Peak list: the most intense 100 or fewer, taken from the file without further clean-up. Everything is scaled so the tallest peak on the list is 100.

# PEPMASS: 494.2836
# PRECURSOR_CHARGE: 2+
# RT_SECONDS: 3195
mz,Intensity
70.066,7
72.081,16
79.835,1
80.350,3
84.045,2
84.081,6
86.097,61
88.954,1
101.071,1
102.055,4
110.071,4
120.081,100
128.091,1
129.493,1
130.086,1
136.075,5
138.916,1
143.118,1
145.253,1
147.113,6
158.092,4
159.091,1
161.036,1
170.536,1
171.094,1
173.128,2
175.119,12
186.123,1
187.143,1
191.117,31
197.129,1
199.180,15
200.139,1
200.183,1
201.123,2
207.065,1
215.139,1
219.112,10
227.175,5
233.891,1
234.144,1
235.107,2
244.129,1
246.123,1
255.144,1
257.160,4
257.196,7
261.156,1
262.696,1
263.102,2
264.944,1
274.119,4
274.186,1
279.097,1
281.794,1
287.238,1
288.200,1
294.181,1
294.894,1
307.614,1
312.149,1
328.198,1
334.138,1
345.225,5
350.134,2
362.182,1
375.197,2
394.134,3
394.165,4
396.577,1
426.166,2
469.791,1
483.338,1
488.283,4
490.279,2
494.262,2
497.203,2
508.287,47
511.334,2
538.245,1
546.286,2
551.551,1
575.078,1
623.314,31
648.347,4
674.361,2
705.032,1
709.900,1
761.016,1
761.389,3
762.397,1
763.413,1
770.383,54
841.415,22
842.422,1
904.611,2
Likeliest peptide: LLSWLNNK
Confidence: confident
Error: -2.3 ppm
Precursor neutral mass: 986.553 Da
Peaks accounted for: {"147.113": "y1", "261.156": "y2", "375.197": "y3", "488.283": "y4", "674.361": "y5", "761.389": "y6", "227.175": "b2", "130.086": "y1-NH3", "244.129": "y2-NH3", "199.180": "a2", "84.081": "imm. K-NH3", "86.097": "imm. L/I", "159.091": "imm. W", "200.183": "a2 13C", "762.397": "y6 13C"}
Another precursor seems to contribute: FAFDYAVR [z=2] - y1 175.119, b2 219.112, y2 274.186, y3 345.225, y4 508.287, y5 623.314, y6 770.383, y7 841.415

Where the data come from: The sample comes from Schistosoma mansoni. Sample conditions: material: esophageal fragment of adult worm; time: adult, 45 days after mouse infection. Digestion was done with trypsin. Mass spectrometer used: Q Exactive HF.